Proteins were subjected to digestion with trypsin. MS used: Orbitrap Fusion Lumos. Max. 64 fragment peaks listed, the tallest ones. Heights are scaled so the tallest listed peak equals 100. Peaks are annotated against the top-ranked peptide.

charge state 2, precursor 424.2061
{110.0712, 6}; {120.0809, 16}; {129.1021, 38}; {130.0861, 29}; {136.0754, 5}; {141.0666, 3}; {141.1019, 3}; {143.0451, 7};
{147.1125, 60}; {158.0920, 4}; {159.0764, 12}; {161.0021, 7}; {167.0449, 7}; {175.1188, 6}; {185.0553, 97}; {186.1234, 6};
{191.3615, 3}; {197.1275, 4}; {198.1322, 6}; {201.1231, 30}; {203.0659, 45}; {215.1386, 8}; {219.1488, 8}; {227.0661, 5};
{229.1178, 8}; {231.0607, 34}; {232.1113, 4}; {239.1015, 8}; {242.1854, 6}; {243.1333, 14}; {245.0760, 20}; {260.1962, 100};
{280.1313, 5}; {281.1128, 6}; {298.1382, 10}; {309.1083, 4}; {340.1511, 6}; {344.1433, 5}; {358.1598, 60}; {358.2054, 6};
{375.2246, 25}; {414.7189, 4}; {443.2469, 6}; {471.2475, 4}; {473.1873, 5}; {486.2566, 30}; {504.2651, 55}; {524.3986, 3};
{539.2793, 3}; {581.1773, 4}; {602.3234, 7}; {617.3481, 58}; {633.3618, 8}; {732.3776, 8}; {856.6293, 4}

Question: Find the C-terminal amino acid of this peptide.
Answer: Lysine, i.e. K.

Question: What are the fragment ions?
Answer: y1+ = 147.11, y2+ = 260.20, y3+ = 375.22, y4+ = 504.27, y5+ = 617.35, y6+ = 732.38, b2+ = 231.06, b3+ = 344.14, b4+ = 473.19, y1-H2O+ = 129.10, y1-NH3+ = 130.09, y2-H2O+ = 242.19, y4-H2O+ = 486.26, a2+ = 203.07, int(DL-CO) = 201.12, int(LE-CO) = 215.14, int(ED-H2O) = 227.07, int(DL) = 229.12, int(LE) = 243.13, int(ED) = 245.08, int(DLE-H2O) = 340.15, int(DLE) = 358.16, int(LEDI) = 471.25

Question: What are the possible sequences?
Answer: DDLEDIK (confident, 99%)

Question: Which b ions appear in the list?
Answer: b2, b3 and b4.

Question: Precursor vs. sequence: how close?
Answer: The expected m/z is 424.2058, making the error +0.7 ppm.

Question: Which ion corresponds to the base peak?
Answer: That peak, m/z 260.1962, is y2+: the last 2 residues (IK), charge 1+.

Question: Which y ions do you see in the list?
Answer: y1, y2, y3, y4, y5 and y6.